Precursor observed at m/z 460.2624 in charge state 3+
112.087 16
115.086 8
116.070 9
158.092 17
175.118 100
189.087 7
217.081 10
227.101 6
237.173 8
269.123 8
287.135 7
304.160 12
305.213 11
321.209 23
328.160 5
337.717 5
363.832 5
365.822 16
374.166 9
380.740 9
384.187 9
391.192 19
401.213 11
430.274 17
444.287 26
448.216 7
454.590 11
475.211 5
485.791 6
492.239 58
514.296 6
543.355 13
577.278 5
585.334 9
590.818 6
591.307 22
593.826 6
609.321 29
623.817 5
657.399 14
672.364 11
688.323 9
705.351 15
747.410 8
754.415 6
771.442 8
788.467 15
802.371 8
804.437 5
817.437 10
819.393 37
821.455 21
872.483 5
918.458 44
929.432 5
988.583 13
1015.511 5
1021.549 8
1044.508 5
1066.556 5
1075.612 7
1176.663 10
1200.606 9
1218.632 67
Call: (tmtpro)-RVNNVTSER (confidence 0.99)
Mods: a TMTpro tag on the N-terminus | Calculated mass: 1377.7649 Da | Intensity explained: 56% | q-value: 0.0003 | Neutral mass: 1377.765 Da
Fragment ions:
175.118,y1
492.239,y4
918.458,y8
819.393,y7
591.307,y5
391.192,y3
158.092,y1-NH3
112.087,immonium R-NH3
705.351,y6
788.467,b4
657.399,b3-NH3
988.583,b6
543.355,b2-NH3
304.160,y2
305.213,tag ion
454.590,prec-NH3+++
217.081,internal-SE
688.323,y6-NH3
374.166,y3-NH3
802.371,y7-NH3
771.442,b4-NH3
287.135,y2-NH3
189.087,internal-TS
1075.612,b7
593.826,b8-H2O++
485.791,b6-H2O++
337.717,b3++
328.160,internal-VNN
475.211,y4-NH3

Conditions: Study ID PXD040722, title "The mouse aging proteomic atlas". In terms of species, the sample is from Mus musculus. Sample details: strain: C57BL/6J; genotype: wild type; mixed in run: ages 6, 15, 24 and 30 months. Enzyme: trypsin. Instrument | Orbitrap Fusion Lumos.